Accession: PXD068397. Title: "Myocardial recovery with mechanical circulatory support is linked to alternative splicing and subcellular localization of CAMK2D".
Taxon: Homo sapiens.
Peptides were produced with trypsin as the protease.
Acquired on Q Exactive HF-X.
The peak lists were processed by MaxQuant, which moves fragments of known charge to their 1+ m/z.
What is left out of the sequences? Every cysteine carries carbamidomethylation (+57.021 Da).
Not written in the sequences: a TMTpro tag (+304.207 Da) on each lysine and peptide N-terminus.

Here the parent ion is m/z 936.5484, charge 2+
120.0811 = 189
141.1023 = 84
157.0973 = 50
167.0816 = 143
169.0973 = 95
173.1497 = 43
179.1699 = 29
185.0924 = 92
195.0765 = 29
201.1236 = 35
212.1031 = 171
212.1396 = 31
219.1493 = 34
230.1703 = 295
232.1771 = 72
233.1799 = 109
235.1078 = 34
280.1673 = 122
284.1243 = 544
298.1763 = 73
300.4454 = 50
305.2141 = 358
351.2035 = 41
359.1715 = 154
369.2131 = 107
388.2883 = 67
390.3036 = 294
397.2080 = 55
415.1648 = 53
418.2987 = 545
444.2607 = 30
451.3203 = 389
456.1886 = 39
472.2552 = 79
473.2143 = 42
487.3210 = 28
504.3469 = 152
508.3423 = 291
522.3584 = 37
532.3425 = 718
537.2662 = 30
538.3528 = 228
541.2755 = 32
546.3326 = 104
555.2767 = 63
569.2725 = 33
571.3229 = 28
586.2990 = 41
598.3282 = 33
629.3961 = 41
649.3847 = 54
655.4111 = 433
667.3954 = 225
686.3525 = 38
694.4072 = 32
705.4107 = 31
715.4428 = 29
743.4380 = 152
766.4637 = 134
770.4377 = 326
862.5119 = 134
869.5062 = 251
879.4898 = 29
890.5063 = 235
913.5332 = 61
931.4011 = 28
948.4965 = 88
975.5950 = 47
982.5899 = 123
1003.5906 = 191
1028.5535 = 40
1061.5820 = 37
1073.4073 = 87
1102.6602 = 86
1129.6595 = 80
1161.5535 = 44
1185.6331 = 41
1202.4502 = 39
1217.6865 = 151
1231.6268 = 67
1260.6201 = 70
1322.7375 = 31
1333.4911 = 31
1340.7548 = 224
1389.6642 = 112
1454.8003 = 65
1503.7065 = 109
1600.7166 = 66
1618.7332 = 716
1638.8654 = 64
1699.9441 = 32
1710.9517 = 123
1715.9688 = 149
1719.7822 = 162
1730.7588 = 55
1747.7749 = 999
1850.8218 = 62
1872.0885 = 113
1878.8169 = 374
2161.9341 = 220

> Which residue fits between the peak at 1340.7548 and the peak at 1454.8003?
The spacing of 114.0455 matches asparagine (N), whose residue mass is 114.0429.

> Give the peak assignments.
b2 = 532.3425, b1 = 418.2987, y3 = 655.4111, y1 = 451.3203, cleaved tag = 305.2141, y4 = 770.4377, a1 = 390.3036, y2 = 508.3423, y5 = 869.5062, b5 = 890.5063, y9 = 1340.7548, b6 = 1003.5906, immonium F = 120.0811, int. PNF = 359.1715, a2 = 504.3469, b4 = 743.4380, b8 = 1217.6865, a5 = 862.5119, y6 = 982.5899, prec = 1872.0885, b7 = 1102.6602, y7 = 1129.6595, int. PNFL = 472.2552, y10 = 1454.8003, a6 = 975.5950, int. NPNF = 473.2143, b3 = 629.3961, int. PNFLVD = 686.3525, y9-H2O = 1322.7375, a4 = 715.4428, int. PNFLV = 571.3229

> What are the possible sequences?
{"LNPNFLVDFGK": "almost certain, 99%"}

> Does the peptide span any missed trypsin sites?
No.

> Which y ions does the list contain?
y1, y2, y3, y4, y5, y6, y7, y9 and y10.